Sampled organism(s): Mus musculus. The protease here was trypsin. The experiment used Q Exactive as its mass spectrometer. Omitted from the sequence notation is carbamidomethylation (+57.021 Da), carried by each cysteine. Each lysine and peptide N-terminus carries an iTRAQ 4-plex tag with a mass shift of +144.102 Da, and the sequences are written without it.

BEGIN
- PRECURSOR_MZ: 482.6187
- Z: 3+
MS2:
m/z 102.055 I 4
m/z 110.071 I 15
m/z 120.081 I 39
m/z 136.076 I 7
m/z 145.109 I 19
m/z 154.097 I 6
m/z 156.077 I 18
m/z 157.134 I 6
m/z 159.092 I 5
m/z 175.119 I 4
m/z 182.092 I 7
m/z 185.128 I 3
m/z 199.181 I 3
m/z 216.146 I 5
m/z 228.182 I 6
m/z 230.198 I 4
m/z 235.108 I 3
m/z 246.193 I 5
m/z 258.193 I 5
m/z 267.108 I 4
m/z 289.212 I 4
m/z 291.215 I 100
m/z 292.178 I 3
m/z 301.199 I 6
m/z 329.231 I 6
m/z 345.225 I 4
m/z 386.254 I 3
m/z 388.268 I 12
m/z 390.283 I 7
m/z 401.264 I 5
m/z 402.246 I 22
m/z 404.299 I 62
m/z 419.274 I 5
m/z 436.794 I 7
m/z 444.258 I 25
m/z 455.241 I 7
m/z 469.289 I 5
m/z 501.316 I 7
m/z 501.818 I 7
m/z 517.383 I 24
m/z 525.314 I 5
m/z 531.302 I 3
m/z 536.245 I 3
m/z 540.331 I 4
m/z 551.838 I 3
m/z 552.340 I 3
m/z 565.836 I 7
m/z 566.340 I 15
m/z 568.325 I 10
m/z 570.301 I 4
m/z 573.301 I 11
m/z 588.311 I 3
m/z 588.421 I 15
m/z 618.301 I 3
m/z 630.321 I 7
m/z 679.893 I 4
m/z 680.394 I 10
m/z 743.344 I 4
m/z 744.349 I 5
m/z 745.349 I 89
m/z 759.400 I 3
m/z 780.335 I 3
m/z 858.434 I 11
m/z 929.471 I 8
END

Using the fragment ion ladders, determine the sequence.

Since the precursor at m/z 482.6187 has charge 3+, its neutral mass is 1444.834 Da.

Here is the y series, read from the C-terminus and starting from water plus a proton (19.018):
y1 291.215: +272.197 = K(+144.10)
y2 404.299: +113.084 = L/I
y3 517.383: +113.084 = L/I
y4 588.421: +71.038 = A
What is left from the last y ion to MH+: 857.42 = residues not identified by this step

In the b series, reading runs from the N-terminus and begins at a proton (1.007):
b1 216.146: +215.139 = A with the terminal +144.10
b2 329.231: +113.085 = L/I
b3 444.258: +115.027 = D
b4 573.301: +129.043 = E
b5 630.321: +57.020 = G
b6 745.349: +115.028 = D
b7 858.434: +113.085 = L/I
b8 929.471: +71.037 = A
Delta (MH+ - H2O - last b): 498.36 = residues not identified by this step

We match the spectrum to ALDEGDIALLK, calculated mass 1444.838 Da. The masses do not tell L from I, so that choice is not read from the ladders.

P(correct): 0.99
Peak identities: y1 at 291.215, y2 at 404.299, y3 at 517.383, y4 at 588.421, b1 at 216.146, b2 at 329.231, b3 at 444.258, b4 at 573.301, b5 at 630.321, b6 at 745.349, b7 at 858.434, b8 at 929.471, internal-IA-CO at 157.134, internal-IA at 185.128, imm E at 102.055, tag ion at 145.109